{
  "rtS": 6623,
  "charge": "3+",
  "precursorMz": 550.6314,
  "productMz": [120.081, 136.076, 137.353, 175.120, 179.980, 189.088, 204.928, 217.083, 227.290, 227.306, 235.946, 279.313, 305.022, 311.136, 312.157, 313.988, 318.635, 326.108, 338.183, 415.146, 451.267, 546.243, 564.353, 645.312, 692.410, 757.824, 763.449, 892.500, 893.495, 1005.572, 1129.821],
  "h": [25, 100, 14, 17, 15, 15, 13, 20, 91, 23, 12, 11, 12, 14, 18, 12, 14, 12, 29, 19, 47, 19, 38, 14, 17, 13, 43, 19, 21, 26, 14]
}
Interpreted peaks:
136.076 immonium Y
175.120 y1
189.088 a2
217.083 b2
338.183 y2
415.146 b4-H2O
451.267 y3
546.243 b5
564.353 y4
645.312 b6
692.410 y5
763.449 y6
892.500 y7
1005.572 y8
First choice: DTDTLVLEAQILYR (confident)
PTMs: none | Calculated monoisotopic mass: 1648.8672 Da | Mass error: +3.1 ppm | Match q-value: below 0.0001 | Order taken from the database: D1-T2, D3-L5

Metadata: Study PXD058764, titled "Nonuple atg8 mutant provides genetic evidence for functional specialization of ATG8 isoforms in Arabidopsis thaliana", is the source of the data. The material is from Arabidopsis thaliana. Sample details: strain: Col-0; material: seedlings, 7-day-old; extract: streptavidin pull-down of biotinylated proteins, on-bead trypsin digest. The digest was prepared with trypsin. For these measurements the instrument was Orbitrap Exploris 480 and fragmentation was done by HCD.